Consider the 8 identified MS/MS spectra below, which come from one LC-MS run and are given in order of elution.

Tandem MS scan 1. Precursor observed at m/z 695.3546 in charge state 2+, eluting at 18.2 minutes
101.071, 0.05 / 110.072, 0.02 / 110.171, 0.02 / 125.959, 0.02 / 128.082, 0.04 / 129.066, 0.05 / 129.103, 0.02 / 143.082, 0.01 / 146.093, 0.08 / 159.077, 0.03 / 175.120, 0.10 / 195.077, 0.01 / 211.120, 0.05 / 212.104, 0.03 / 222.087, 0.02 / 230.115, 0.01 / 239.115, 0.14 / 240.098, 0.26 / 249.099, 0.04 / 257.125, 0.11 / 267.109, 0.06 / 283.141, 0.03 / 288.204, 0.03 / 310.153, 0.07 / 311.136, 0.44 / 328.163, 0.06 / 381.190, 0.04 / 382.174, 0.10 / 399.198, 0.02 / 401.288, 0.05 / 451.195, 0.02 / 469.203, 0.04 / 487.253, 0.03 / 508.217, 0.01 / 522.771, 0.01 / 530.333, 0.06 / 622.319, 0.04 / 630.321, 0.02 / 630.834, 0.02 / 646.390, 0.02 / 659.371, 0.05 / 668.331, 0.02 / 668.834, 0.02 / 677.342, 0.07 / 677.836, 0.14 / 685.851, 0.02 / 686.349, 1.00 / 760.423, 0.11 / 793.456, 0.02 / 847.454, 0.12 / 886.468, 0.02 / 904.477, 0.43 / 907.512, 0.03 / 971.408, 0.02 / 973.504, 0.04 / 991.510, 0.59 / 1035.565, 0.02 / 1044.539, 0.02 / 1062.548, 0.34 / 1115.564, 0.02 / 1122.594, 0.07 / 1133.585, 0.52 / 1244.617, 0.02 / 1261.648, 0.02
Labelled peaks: 175.120 (y1) | 288.204 (y2) | 401.288 (y3) | 530.333 (y4) | 659.371 (y5) | 760.423 (y6) | 847.454 (y7) | 904.477 (y8) | 991.510 (y9) | 1062.548 (y10) | 1133.585 (y11) | 1261.648 (y12) | 257.125 (b2) | 328.163 (b3) | 399.198 (b4) | 886.468 (y8-H2O) | 973.504 (y9-H2O) | 487.253 (y9-H2O 2+) | 1044.539 (y10-H2O) | 522.771 (y10-H2O 2+) | 1115.564 (y11-H2O) | 1244.617 (y12-NH3) | 622.319 (y12-H2O 2+) | 239.115 (b2-H2O) | 240.098 (b2-NH3) | 310.153 (b3-H2O) | 311.136 (b3-NH3) | 381.190 (b4-H2O) | 382.174 (b4-NH3) | 469.203 (b5-NH3) | 971.408 (b10-H2O) | 101.071 (a1) | 686.349 (precursor-H2O 2+) | 143.082 (internal AA) | 159.077 (internal AS) | 212.104 (internal AAS-H2O) | 230.115 (internal AAS)
Best hit: QQAASGSTEELLR
Assignment confidence: 99%
Competing matches: none in contention
Probably mixed in: EHSQNFSGTLIR/2 at m/z 694.85, with 267.109 (b2) | 646.390 (y6) | 793.456 (y7) | 1035.565 (y9) | 1122.594 (y10)

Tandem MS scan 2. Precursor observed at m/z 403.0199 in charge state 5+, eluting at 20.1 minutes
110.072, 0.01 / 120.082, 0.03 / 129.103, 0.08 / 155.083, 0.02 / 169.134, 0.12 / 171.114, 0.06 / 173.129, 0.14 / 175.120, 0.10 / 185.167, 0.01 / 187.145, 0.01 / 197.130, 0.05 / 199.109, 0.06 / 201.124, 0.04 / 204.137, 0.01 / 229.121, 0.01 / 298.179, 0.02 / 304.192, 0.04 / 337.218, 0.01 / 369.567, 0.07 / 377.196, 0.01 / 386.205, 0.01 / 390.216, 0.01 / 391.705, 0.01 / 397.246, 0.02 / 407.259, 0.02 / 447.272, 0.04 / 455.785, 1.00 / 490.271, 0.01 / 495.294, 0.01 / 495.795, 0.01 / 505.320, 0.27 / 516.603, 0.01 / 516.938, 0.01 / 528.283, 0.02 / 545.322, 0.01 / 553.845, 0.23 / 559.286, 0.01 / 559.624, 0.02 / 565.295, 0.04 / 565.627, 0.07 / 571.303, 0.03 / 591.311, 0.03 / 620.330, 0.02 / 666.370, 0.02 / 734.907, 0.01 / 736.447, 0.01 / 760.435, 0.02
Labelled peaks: 204.137 (y2) | 390.216 (y3) | 760.435 (y6) | 495.294 (y8 2+) | 666.370 (y12 2+) | 734.907 (y13 2+) | 490.271 (y13 3+) | 528.283 (y14 3+) | 571.303 (y15 3+) | 201.124 (b2) | 129.103 (y1-H2O) | 173.129 (a2) | 110.072 (Imm-H)
Best hit: SLVENHGGEVTKLEKWGK
Assignment confidence: 90%
Competing matches: none in contention

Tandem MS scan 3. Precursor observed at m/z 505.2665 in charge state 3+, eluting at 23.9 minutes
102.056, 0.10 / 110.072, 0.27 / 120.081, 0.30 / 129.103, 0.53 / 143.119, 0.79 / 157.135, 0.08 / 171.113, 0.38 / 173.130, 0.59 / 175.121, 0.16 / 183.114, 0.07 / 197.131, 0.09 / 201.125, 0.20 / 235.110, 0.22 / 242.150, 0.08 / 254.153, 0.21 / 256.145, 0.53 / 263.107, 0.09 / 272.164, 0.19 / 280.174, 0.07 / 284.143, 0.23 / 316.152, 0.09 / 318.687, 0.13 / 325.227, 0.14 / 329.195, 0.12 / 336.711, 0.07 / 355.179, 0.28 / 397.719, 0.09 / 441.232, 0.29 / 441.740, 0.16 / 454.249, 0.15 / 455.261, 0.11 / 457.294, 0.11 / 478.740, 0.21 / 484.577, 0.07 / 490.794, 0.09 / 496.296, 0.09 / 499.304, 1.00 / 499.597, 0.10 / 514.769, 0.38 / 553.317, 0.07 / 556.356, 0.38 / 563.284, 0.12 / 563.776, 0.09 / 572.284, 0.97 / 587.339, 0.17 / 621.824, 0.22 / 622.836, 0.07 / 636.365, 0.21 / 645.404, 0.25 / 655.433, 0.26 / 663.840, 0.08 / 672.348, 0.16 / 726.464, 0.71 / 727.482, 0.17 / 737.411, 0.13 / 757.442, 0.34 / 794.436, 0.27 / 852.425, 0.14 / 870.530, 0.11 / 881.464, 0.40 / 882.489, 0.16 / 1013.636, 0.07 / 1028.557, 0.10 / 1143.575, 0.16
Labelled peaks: 175.121 (y1) | 499.304 (y4) | 636.365 (y5) | 318.687 (y5 2+) | 737.411 (y6) | 794.436 (y7) | 397.719 (y7 2+) | 881.464 (y8) | 441.232 (y8 2+) | 1028.557 (y9) | 514.769 (y9 2+) | 1143.575 (y10) | 572.284 (y10 2+) | 621.824 (y11 2+) | 672.348 (y12 2+) | 171.113 (b2) | 272.164 (b3) | 563.284 (y10-H2O 2+) | 563.776 (y10-NH3 2+) | 663.840 (y12-NH3 2+) | 254.153 (b3-H2O) | 143.119 (a2) | 499.597 (precursor-NH3 3+) | 173.130 (internal TV-CO) | 183.114 (internal TV-H2O) | 201.125 (internal TV) | 235.110 (internal FS) | 263.107 (internal DF) | 316.152 (internal TVD) | 110.072 (Imm-H) | 120.081 (Imm-F)
Best hit: GLTVDFSGTHPQVR
Assignment confidence: 99%
Competing matches: none in contention

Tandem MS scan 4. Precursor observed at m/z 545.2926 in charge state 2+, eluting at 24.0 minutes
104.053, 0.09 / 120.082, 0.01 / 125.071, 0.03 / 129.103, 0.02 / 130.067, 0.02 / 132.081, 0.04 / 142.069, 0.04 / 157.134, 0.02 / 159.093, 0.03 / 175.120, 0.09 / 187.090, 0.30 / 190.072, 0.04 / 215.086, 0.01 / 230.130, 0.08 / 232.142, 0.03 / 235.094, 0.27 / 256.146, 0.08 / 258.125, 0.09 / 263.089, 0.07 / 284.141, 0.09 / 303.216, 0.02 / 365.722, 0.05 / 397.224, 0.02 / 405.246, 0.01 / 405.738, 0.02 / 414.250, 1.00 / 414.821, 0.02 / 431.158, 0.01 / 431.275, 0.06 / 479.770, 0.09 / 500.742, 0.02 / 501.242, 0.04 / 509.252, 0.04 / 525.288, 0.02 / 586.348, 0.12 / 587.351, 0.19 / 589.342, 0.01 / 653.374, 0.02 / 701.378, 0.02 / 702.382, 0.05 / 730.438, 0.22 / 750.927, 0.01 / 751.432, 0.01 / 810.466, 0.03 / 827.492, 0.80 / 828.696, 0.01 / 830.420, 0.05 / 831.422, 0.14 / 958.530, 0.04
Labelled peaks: 175.120 (y1) | 303.216 (y2) | 431.275 (y3) | 730.438 (y5) | 365.722 (y5 2+) | 827.492 (y6) | 414.250 (y6 2+) | 958.530 (y7) | 479.770 (y7 2+) | 263.089 (b2) | 810.466 (y6-NH3) | 405.738 (y6-NH3 2+) | 235.094 (a2) | 256.146 (internal PW-CO) | 284.141 (internal PW) | 397.224 (internal PWL) | 104.053 (Imm-M) | 159.093 (Imm-W)
Best hit: MMPWLQKR
Assignment confidence: 99%
Competing matches: none in contention

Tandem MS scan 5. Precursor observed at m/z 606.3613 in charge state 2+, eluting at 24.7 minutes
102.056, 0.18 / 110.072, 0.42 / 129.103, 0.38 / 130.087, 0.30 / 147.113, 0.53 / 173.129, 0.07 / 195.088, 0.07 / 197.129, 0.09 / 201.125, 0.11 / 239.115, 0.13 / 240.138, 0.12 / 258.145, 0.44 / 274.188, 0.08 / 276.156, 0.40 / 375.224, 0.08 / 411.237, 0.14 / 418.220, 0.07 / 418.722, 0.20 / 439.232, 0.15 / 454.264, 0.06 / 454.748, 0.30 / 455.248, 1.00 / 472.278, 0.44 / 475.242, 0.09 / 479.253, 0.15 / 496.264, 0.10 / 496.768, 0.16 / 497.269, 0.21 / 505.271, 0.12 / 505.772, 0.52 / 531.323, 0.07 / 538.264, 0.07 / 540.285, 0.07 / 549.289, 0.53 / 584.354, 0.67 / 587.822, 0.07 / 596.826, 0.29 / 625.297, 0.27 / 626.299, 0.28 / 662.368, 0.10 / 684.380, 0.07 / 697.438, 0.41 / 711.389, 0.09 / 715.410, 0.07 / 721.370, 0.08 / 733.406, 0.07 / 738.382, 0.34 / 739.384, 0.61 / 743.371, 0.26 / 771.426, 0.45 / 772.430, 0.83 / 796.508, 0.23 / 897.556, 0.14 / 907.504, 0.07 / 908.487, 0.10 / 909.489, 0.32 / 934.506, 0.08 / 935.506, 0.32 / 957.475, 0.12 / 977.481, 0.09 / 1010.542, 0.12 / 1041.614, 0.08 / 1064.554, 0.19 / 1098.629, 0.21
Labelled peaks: 274.188 (y2) | 584.354 (y5) | 697.438 (y6) | 796.508 (y7) | 897.556 (y8) | 1041.614 (y10) | 1098.629 (y11) | 497.269 (b6-H2O)
Best hit: IGGSTVLPVNVR
Assignment confidence: 90%
Competing matches: none in contention
Probably mixed in: GRLTEADVDEAMKEVR/3 at m/z 606.97, with 531.323 (y4) | 662.368 (y5) | 733.406 (y6) | 743.371 (b7) | 977.481 (y8)

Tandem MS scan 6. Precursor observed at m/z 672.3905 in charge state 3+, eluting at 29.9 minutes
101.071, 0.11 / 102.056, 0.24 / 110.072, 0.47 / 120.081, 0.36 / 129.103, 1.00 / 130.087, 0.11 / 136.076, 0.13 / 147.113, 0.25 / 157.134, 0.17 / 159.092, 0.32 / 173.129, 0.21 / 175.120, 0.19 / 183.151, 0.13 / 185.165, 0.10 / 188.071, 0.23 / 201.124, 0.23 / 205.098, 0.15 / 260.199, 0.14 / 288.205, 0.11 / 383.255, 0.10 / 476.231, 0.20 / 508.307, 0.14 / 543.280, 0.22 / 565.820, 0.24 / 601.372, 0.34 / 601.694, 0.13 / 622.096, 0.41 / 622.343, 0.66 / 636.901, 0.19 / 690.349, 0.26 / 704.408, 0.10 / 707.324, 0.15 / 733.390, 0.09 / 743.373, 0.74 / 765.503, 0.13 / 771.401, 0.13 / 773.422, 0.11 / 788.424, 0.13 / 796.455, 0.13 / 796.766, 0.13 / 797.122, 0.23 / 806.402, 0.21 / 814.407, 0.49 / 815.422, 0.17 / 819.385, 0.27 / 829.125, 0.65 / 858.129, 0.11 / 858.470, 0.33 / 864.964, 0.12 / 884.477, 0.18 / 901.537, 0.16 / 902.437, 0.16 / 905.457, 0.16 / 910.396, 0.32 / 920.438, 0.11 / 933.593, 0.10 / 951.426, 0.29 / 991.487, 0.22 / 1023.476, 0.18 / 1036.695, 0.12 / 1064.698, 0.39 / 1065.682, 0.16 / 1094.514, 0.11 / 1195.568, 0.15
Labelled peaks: 175.120 (y1) | 288.205 (y2) | 743.373 (y6) | 814.407 (y7) | 476.231 (y8 2+) | 765.503 (b7) | 383.255 (b7 2+) | 1064.698 (b10) | 601.372 (b11 2+) | 636.901 (b12 2+) | 864.964 (y16-NH3 2+) | 933.593 (b9-H2O) | 1036.695 (a10) | 102.056 (Imm-E) | 110.072 (Imm-H)
Best hit: RLPLTLAVSLHAPNDELR
Assignment confidence: 90%
Competing matches: none in contention

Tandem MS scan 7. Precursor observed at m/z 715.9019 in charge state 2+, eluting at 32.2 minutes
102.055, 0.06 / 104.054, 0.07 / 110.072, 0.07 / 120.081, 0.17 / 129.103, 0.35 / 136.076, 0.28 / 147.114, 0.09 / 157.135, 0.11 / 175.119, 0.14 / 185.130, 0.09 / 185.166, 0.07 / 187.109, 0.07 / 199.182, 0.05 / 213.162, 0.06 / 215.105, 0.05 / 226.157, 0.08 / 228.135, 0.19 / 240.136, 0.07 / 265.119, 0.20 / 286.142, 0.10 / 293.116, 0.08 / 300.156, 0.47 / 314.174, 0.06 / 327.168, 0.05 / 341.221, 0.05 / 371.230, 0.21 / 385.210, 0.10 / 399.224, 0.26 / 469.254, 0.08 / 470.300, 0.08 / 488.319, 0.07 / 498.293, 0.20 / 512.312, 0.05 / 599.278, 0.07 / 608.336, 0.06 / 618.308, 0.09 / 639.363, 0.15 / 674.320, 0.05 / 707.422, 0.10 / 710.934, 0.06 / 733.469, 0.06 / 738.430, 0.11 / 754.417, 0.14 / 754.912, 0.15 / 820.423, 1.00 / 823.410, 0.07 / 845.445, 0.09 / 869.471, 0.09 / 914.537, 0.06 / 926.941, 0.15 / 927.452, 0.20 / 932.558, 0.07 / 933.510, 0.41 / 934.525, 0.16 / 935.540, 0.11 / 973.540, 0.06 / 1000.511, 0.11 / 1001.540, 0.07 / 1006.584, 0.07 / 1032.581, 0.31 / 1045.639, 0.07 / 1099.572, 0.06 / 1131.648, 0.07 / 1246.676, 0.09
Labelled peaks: 147.114 (y1) | 820.423 (y8) | 933.510 (y9) | 1032.581 (y10) | 1131.648 (y11) | 1246.676 (y12) | 185.130 (b2) | 300.156 (b3) | 399.224 (b4) | 498.293 (b5) | 129.103 (y1-H2O) | 157.135 (a2) | 371.230 (a4) | 470.300 (a5) | 240.136 (internal PAA) | 286.142 (internal ADV) | 314.174 (internal DVV) | 327.168 (internal PAAS) | 385.210 (internal ADVV) | 102.055 (Imm-E) | 120.081 (Imm-F)
Best hit: LADVVLPAASFAEK
Assignment confidence: 90%
Competing matches: none in contention

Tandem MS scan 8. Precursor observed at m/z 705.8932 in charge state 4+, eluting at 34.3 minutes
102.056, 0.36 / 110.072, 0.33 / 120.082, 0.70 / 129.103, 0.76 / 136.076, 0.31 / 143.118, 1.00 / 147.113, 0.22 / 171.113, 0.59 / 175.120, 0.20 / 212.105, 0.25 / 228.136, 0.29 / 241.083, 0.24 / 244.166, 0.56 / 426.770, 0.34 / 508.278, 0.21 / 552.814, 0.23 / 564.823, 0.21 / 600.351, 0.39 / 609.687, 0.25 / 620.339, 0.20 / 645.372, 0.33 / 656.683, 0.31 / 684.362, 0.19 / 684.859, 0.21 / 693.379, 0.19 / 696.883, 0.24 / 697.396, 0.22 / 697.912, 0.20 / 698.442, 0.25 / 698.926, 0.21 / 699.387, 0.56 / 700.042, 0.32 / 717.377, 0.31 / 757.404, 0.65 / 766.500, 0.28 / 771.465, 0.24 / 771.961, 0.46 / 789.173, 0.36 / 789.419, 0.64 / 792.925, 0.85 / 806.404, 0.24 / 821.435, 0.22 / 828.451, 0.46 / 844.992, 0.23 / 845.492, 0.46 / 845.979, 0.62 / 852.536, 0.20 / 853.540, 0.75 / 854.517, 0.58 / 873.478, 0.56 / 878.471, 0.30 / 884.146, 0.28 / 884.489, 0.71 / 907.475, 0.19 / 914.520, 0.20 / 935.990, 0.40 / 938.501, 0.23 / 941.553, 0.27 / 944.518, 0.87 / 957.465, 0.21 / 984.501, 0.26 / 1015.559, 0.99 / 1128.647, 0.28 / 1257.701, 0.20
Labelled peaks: 147.113 (y1) | 645.372 (y5) | 873.478 (y7) | 944.518 (y8) | 1015.559 (y9) | 508.278 (y9 2+) | 1128.647 (y10) | 564.823 (y10 2+) | 1257.701 (y11) | 693.379 (y12 2+) | 757.404 (y14 2+) | 792.925 (y15 2+) | 828.451 (y16 2+) | 907.475 (y18 2+) | 935.990 (y19 2+) | 984.501 (y20 2+) | 656.683 (y20 3+) | 884.146 (y26 3+) | 171.113 (b2) | 766.500 (b7) | 853.540 (b8) | 129.103 (y1-H2O) | 620.339 (y11-H2O 2+) | 684.362 (y12-H2O 2+) | 684.859 (y12-NH3 2+) | 143.118 (a2) | 212.105 (internal PGG) | 228.136 (internal LN) | 102.056 (Imm-E) | 884.489 (y26 3+ isotope)
Best hit: AVVLRLNSPGGTAAGAQEIAAEVDNLRK
Assignment confidence: 99%
Competing matches: none in contention

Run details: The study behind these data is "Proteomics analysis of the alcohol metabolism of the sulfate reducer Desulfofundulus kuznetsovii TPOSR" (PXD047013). Sample species: Desulfofundulus sp. TPOSR. The sample: strain: TPOSR (DSM 110707); genome: GCF_011393055.1; material: cells; treatment: lactate (20 mM) as electron donor; time: mid-exponential phase. Digestion protease: trypsin. Measured on Orbitrap Exploris 480 (HCD).